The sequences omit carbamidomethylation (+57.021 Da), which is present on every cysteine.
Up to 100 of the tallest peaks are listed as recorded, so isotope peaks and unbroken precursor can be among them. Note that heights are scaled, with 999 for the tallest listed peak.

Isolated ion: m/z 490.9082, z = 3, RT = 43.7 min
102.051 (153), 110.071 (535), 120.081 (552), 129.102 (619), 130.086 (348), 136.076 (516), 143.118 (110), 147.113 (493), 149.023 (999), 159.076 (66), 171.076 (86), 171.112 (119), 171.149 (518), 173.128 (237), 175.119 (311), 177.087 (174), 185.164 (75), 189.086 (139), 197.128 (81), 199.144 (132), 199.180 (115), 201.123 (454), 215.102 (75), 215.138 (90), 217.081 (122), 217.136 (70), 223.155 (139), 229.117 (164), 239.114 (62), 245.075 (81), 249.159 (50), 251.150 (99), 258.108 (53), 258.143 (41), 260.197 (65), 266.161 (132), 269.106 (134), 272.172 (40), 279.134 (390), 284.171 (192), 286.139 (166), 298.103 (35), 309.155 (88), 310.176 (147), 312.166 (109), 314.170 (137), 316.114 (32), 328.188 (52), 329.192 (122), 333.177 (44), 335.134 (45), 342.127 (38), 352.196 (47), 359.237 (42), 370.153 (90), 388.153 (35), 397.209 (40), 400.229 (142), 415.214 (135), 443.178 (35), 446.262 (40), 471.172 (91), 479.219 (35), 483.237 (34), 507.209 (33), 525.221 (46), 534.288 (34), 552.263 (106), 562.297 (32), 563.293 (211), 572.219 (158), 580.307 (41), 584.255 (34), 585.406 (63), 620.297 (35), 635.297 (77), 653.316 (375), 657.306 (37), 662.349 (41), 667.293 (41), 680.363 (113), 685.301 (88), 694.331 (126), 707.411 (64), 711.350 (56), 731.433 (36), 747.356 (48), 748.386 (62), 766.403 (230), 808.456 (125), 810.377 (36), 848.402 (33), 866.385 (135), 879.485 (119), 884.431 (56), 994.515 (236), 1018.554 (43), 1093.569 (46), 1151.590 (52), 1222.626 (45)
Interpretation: M(ox)TADEVKEQIYK
Match confidence: 90%
Precursor mass error: -3.0 ppm; Explained intensity: 19%; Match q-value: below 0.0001; Precursor neutral mass: 1469.703 Da; Order not shown by the fragments: D4-V6, E8-I10
Fragment ions:
y1-H2O 129.102
y1-NH3 130.086
imm. Y 136.076
y1 147.113
y2 310.176
y4-NH3 534.288
y11++ 662.349
y5 680.363
y6 808.456
y8-H2O 1018.554
y9 1151.590
y10 1222.626

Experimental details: organism=Schistosoma mansoni. The sample: material: male posterior third (back end); time: adult, 45 days after mouse infection; sex: male. Enzyme: trypsin.